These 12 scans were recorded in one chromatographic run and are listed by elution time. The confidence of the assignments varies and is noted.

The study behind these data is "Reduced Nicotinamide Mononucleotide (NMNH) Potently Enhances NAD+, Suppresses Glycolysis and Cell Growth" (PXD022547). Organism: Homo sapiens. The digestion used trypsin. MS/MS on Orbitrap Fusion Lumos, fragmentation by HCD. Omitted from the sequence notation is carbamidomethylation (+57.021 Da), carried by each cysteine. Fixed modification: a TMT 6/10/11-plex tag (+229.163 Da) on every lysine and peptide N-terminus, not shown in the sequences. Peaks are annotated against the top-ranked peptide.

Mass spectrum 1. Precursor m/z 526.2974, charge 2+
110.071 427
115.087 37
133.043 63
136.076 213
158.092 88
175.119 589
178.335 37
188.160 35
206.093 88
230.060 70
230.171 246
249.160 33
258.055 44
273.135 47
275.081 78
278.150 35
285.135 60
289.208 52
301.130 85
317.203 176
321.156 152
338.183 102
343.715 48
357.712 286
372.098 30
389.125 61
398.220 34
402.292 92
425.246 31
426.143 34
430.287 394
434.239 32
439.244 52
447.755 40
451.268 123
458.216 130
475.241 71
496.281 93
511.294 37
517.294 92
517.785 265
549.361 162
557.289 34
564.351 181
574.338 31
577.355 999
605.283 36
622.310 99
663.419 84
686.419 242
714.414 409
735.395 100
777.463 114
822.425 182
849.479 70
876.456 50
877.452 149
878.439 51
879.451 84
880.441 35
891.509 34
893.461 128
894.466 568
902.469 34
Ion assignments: none made
Rank 1: no confident match

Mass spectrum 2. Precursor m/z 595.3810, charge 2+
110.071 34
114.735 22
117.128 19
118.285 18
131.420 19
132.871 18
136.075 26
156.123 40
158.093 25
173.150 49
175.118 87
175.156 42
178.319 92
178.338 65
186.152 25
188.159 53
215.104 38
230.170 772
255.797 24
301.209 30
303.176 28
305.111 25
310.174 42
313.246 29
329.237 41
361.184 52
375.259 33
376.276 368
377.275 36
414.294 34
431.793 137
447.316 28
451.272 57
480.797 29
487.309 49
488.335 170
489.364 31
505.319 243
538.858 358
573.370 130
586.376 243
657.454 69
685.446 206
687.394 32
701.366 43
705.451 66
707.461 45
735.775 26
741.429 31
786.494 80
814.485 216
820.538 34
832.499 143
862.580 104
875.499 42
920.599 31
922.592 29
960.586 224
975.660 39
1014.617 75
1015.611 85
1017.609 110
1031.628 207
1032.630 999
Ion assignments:
- 230.170: tag ion
- 376.276: y1
- 586.376: b4
- 505.319: y2
- 814.485: b6
- 685.446: b5
- 786.494: y5-H2O
- 657.454: a5
- 487.309: b3
- 329.237: b1
Rank 1: VGTVVEK
Probability: 45%

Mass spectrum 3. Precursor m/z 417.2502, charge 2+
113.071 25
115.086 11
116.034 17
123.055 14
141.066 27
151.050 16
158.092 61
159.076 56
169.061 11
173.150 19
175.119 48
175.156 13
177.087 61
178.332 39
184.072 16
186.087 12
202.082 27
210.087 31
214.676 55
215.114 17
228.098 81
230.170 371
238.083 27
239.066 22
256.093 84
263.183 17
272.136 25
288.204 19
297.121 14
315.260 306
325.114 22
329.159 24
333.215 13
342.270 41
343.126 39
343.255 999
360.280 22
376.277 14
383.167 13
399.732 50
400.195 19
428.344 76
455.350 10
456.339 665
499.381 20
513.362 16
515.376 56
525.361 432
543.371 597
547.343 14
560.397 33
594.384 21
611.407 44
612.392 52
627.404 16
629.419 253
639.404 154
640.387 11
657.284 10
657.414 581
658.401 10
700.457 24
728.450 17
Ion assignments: none made
Rank 1: no confident match

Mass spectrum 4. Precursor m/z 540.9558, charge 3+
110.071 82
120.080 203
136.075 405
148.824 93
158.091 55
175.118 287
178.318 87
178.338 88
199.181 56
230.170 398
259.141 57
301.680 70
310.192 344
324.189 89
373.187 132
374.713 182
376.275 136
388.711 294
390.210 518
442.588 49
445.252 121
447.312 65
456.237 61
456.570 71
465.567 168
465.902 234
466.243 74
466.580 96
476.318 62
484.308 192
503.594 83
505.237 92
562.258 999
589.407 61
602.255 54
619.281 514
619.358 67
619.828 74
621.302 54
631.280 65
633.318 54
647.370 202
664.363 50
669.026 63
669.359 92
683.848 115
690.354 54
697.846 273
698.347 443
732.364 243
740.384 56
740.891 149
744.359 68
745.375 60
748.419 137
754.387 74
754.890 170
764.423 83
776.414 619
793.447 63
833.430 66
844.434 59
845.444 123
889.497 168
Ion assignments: none made
Rank 1: unknown

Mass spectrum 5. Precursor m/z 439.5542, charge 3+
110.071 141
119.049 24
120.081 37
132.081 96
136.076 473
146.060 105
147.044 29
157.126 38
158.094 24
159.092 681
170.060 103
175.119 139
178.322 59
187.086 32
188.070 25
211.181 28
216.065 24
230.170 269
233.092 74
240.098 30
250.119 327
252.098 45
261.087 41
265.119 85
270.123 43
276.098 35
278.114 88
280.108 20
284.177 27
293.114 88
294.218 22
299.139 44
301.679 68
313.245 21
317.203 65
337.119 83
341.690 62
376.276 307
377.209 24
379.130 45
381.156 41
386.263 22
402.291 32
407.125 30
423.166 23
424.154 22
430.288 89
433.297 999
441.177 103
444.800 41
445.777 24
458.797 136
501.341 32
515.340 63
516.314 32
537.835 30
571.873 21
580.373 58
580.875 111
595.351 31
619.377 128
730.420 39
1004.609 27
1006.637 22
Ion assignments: none made
Rank 1: no reliable match

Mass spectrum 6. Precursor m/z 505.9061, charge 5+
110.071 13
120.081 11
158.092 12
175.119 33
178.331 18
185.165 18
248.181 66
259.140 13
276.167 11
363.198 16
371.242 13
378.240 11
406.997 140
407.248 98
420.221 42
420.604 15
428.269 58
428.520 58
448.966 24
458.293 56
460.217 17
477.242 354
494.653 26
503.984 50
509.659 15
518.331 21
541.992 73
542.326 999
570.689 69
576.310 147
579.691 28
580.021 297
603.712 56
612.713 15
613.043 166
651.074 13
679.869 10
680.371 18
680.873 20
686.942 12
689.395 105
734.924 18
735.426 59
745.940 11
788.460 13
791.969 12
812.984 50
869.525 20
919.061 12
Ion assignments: none made
Rank 1: not identified

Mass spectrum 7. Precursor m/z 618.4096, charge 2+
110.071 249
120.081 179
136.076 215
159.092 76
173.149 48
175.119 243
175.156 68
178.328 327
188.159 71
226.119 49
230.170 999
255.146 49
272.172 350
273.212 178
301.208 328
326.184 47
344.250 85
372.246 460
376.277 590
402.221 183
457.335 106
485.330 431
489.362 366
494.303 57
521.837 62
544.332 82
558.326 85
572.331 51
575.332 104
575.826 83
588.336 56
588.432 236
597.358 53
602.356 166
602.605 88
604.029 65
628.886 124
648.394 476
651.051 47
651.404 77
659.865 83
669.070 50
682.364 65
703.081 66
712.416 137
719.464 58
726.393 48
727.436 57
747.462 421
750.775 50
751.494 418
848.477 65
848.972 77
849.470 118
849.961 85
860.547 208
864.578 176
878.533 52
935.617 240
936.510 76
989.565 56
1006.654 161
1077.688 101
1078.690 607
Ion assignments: none made
Rank 1: unassigned

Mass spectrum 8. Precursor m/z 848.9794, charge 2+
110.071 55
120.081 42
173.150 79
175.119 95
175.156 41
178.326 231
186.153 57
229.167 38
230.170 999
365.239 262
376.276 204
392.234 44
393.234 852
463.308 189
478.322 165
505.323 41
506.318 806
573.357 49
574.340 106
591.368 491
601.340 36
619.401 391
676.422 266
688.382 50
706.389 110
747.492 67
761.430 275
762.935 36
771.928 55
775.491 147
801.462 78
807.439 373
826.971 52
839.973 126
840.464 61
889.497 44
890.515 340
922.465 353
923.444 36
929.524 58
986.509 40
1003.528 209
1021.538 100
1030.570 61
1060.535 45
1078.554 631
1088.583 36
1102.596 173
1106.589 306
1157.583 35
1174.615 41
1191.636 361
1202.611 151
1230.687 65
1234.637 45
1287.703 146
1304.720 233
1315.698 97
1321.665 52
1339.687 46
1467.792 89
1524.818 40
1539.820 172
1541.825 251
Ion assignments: none made
Rank 1: no reliable match

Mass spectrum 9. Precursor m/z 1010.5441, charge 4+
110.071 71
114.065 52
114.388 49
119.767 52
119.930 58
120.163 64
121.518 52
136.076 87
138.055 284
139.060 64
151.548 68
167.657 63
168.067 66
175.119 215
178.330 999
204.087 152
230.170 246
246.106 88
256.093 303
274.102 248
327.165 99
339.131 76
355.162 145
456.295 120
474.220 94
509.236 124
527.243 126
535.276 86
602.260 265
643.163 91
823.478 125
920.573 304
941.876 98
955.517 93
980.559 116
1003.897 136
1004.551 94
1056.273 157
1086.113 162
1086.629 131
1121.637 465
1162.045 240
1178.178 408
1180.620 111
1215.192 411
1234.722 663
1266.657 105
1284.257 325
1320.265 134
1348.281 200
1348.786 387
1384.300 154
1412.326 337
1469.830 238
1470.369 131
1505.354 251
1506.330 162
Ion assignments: none made
Rank 1: unassigned

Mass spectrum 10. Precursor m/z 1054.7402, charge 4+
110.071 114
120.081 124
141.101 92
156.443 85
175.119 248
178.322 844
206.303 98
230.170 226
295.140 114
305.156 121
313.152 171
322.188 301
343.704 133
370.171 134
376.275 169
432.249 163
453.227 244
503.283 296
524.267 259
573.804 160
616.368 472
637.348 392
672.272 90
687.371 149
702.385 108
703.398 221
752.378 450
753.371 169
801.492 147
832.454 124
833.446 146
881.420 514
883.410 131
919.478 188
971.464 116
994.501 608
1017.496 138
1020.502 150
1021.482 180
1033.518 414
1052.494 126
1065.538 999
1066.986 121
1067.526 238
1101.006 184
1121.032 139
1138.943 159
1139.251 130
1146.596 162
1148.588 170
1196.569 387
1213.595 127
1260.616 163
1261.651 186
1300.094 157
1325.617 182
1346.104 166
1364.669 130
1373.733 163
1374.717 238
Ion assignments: none made
Rank 1: no peptide assigned
Some peaks fit a peptide that may have been co-isolated: MAAISESNINLCGSHCGVSIGEDGPSQM(ox)ALEDLAMFR, charge 4, m/z 1053.99; its peaks: y1 175.119, y2 322.188, b2 432.249, y3 453.227, b3 503.283, y4 524.267, b4 616.368, y5 637.348, b5 703.398, y6 752.378, y7 881.420, b7 919.478, y8 994.501, b8 1033.518, y9 1065.538, b9 1146.596, b11 1373.733

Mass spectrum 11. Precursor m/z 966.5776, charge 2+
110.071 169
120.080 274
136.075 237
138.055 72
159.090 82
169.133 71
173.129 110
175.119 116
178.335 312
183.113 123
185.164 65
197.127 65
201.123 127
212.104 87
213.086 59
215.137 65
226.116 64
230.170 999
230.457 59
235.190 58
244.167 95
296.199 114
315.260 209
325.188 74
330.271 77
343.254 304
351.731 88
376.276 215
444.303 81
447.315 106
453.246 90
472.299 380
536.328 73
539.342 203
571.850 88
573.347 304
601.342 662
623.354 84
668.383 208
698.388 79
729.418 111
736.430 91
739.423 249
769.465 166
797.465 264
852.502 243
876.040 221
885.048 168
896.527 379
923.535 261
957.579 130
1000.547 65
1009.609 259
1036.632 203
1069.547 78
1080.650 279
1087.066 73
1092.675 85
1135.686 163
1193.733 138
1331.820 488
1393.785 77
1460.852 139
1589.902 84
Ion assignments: none made
Rank 1: not identified

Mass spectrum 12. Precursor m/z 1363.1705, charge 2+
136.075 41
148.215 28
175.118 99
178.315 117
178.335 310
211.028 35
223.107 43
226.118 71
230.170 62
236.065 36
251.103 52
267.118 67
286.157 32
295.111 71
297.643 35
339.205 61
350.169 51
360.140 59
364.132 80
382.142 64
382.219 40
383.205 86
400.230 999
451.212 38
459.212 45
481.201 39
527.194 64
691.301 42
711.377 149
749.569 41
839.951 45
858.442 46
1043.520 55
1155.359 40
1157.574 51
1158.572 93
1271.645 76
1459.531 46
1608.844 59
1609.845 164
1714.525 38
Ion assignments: none made
Rank 1: not identified